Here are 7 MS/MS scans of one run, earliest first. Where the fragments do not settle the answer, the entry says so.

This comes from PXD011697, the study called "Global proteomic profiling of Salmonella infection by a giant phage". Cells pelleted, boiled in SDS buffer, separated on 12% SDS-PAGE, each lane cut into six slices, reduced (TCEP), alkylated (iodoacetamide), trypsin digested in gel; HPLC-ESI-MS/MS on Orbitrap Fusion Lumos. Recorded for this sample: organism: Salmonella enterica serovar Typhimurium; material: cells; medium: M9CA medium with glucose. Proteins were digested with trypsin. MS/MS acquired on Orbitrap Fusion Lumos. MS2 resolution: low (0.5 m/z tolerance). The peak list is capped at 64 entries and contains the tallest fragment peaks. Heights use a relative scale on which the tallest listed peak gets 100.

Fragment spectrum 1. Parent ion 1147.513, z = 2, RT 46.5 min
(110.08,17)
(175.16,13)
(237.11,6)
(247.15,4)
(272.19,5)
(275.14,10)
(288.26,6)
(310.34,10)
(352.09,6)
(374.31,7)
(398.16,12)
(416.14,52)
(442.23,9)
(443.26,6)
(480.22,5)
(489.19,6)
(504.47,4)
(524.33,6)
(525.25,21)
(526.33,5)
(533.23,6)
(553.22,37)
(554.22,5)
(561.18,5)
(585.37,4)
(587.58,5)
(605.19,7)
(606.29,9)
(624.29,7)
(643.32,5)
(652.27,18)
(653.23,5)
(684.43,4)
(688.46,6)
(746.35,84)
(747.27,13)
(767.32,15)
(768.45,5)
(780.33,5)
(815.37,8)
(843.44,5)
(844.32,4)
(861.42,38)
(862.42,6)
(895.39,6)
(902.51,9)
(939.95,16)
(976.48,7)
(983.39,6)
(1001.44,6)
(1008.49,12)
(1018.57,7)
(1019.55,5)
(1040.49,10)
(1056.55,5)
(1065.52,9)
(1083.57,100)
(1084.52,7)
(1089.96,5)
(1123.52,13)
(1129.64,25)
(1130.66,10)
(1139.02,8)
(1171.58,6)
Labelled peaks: 110.08 -> imm(H); 175.16 -> y1; 398.16 -> b3-H2O; 416.14 -> b3; 525.25 -> a4; 553.22 -> b4; 554.22 -> b4 isotope; 561.18 -> y6; 624.29 -> a5; 652.27 -> b5; 653.23 -> b5 isotope; 746.35 -> y8; 747.27 -> y8 isotope; 767.32 -> b6; 768.45 -> b6 isotope; 843.44 -> y9-H2O; 861.42 -> y9; 862.42 -> y9 isotope; 895.39 -> b7; 939.95 -> y17++; 976.48 -> y10; 1008.49 -> y18++; 1040.49 -> b8-H2O; 1089.96 -> y19++; 1123.52 -> y11; 1171.58 -> b9
Potential peptides: {"DYHHVDKYIFDN[Deamidated]GQGGSGQR": 0.90}
Chemical formula: C99H140N30O34 | Measured neutral mass: 2293.011 Da

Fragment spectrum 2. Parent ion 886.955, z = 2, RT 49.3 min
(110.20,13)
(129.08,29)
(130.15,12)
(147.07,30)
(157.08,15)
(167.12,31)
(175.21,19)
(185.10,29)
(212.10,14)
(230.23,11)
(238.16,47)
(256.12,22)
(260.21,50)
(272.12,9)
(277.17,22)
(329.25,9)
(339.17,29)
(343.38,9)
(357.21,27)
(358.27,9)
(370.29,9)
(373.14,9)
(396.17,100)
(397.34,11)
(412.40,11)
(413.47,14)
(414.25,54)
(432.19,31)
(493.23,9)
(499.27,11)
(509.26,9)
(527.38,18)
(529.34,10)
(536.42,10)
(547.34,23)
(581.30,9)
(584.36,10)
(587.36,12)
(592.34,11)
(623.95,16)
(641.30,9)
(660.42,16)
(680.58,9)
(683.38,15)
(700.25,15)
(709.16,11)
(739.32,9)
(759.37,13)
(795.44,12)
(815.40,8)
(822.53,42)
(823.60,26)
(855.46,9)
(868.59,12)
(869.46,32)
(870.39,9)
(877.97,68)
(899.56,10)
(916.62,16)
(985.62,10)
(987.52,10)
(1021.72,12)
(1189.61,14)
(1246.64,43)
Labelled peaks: 129.08 -> y1-H2O; 147.07 -> y1; 157.08 -> a2; 167.12 -> b2-H2O; 185.10 -> b2; 238.16 -> b3-H2O; 256.12 -> b3; 260.21 -> y2; 329.25 -> a4; 339.17 -> b4-H2O; 357.21 -> b4; 396.17 -> b5-H2O; 397.34 -> b5-H2O isotope; 414.25 -> b5; 432.19 -> y4; 499.27 -> a6; 509.26 -> b6-H2O; 527.38 -> b6; 547.34 -> y5; 584.36 -> b7; 623.95 -> y12++; 641.30 -> b8; 660.42 -> y6; 680.58 -> y13++; 709.16 -> y14++; 759.37 -> y15++; 877.97 -> p-H2O++; 916.62 -> y8; 985.62 -> b11; 1189.61 -> y11; 1246.64 -> y12
Potential peptides: {"[Delta:H(2)C(2)]-ASATGLGGTDQKIDGDLK": 0.90}
Measured neutral mass: 1771.895 Da

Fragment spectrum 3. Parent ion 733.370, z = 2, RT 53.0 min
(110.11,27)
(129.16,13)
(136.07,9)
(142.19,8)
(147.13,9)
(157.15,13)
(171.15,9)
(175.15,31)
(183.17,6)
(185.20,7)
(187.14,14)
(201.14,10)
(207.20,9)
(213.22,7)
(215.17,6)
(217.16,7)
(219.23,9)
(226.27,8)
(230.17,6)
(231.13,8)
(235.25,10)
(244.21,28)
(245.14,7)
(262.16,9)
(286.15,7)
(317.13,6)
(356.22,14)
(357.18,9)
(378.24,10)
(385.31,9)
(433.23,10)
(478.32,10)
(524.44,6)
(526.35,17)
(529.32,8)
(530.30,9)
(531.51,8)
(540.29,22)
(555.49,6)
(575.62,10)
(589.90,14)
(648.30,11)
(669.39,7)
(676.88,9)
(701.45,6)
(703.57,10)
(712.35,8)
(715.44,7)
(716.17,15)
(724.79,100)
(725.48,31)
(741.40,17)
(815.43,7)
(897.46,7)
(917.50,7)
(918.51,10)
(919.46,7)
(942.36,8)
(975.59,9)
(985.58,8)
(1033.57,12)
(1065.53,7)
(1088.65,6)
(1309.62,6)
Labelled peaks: 110.11 -> imm(H); 129.16 -> a1; 136.07 -> imm(Y); 157.15 -> y1-H2O; 175.15 -> y1; 286.15 -> b2-H2O; 433.23 -> b3; 524.44 -> y4; 540.29 -> b8++; 589.90 -> b9++; 724.79 -> p-H2O++; 942.36 -> b7; 1033.57 -> y8; 1309.62 -> y10
Potential peptides: {"RFEAYGW[Dioxidation]HVIR": 0.90}
Chemical formula: C68H96N20O17 | Measured neutral mass: 1464.725 Da

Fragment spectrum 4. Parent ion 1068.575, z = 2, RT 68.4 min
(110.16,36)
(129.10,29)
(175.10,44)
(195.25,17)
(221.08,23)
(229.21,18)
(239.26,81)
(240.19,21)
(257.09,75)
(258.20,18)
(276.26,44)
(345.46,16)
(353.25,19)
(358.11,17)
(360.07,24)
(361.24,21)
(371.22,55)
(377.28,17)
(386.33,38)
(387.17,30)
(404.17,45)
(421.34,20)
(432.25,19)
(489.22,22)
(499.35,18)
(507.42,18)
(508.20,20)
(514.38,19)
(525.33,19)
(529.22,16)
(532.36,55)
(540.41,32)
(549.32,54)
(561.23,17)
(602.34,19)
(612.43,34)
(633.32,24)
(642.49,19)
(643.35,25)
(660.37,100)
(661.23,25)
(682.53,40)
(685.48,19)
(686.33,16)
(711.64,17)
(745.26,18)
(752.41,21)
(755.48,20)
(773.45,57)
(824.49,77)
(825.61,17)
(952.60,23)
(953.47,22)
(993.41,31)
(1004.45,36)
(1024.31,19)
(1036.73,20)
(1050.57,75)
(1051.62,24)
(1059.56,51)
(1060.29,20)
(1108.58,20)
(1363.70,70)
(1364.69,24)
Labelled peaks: 110.16 -> imm(H); 129.10 -> y1-H2O; 229.21 -> a2; 239.26 -> b2-H2O; 257.09 -> b2; 353.25 -> y3-H2O; 371.22 -> y3; 386.33 -> b3-H2O; 404.17 -> b3; 514.38 -> b4-H2O; 532.36 -> b4; 612.43 -> y5; 642.49 -> b5-H2O; 643.35 -> b5-NH3; 660.37 -> b5; 661.23 -> b5 isotope; 682.53 -> y13++; 755.48 -> b6-H2O; 773.45 -> b6; 824.49 -> y7; 825.61 -> y7 isotope; 952.60 -> y8; 1059.56 -> p-H2O++; 1108.58 -> y10; 1363.70 -> y13; 1364.69 -> y13 isotope
Potential peptides: {"[Acetyl]-LTFQQLPGTGVKPDQLHSK": 0.85}
Chemical formula: C96H154N26O29 | Measured neutral mass: 2135.135 Da

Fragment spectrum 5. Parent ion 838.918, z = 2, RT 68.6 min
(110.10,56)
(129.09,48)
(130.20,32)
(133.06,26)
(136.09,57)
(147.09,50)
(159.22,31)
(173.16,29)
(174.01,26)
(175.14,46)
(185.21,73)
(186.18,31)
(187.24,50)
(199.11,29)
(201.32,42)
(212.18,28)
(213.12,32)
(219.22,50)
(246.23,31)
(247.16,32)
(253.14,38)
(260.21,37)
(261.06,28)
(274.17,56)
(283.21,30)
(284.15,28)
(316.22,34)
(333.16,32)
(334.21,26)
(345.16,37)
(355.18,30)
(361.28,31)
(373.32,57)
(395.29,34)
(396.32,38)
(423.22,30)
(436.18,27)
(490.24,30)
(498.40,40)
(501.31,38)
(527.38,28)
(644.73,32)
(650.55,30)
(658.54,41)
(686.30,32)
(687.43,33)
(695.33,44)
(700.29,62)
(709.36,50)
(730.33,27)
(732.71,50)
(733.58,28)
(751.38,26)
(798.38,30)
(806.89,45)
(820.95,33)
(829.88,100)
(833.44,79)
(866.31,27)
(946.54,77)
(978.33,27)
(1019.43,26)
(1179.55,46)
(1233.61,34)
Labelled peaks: 110.10 -> imm(H); 129.09 -> y1-H2O; 147.09 -> y1; 185.21 -> a2; 213.12 -> b2; 260.21 -> y2; 345.16 -> a3; 355.18 -> b3-H2O; 361.28 -> y3; 373.32 -> b3; 498.40 -> y4; 829.88 -> p-H2O++; 866.31 -> b7; 1179.55 -> b10
Potential peptides: {"VLC[Carbamidomethyl]LQDDIAEHTLK with a sodium ion in place of a proton (+21.982 Da) (unlocalised)": 0.90}
Measured neutral mass: 1675.821 Da

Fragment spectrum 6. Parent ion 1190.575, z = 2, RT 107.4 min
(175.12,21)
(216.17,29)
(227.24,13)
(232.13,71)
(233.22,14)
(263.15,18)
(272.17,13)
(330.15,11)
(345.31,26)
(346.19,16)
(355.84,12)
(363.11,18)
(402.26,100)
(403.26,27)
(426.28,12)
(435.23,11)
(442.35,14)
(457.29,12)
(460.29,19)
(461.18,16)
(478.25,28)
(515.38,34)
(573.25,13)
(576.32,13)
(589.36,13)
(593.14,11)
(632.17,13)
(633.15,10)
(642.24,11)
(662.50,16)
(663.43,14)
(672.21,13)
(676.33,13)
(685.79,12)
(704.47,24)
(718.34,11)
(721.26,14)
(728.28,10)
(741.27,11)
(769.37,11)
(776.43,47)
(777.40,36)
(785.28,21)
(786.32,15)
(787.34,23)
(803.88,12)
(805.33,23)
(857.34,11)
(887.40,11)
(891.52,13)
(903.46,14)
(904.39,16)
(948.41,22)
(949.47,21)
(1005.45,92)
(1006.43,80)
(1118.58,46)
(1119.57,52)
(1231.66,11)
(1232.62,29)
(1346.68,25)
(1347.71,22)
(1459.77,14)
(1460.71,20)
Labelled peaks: 175.12 -> y1; 216.17 -> b2; 232.13 -> y2; 345.31 -> y3; 363.11 -> b3; 402.26 -> y4; 403.26 -> y4 isotope; 478.25 -> b4; 515.38 -> y5; 593.14 -> b5; 632.17 -> b6-H2O; 662.50 -> y6; 721.26 -> b7; 776.43 -> y7; 805.33 -> b8-NH3; 891.52 -> y8; 904.39 -> b9-NH3; 948.41 -> y9; 1005.45 -> y10; 1118.58 -> y11; 1231.66 -> y12; 1346.68 -> y13; 1347.71 -> y13 isotope; 1459.77 -> y14
Potential peptides: {"NTM[Oxidation]DN[Deamidated]GATVLDILGGDNFIGLGR": 0.99}
Chemical formula: C100H162N28O37S | Measured neutral mass: 2379.135 Da

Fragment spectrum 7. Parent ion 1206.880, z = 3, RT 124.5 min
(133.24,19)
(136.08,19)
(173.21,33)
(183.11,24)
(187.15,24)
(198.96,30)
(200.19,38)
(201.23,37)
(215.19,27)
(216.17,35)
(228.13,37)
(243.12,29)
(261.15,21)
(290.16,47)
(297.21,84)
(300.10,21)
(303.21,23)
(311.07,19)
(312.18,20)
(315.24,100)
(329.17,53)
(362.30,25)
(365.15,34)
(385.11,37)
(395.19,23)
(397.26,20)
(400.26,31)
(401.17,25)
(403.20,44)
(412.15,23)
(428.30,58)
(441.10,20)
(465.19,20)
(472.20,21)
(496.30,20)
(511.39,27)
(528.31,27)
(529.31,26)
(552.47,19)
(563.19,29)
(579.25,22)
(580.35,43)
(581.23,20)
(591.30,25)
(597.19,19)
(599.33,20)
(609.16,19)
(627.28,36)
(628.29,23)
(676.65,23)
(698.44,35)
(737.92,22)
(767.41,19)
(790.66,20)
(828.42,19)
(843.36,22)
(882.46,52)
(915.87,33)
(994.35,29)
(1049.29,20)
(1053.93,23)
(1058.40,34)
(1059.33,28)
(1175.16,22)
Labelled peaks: 136.08 -> imm(Y); 173.21 -> a2; 183.11 -> b2-H2O; 243.12 -> y2-H2O; 261.15 -> y2; 297.21 -> b3-H2O; 315.24 -> b3; 362.30 -> y3; 428.30 -> b4; 511.39 -> b5-H2O; 580.35 -> y4; 581.23 -> y4 isotope; 1053.93 -> y18++; 1058.40 -> y8; 1059.33 -> y8 isotope; 1175.16 -> y20++
Potential peptides: {"VTNLTDYGC[Carbamidomethyl]FVEIEEGVEGLVHVSEM[Oxidation]DW[Dioxidation]TNK": 0.40}
Measured neutral mass: 3617.618 Da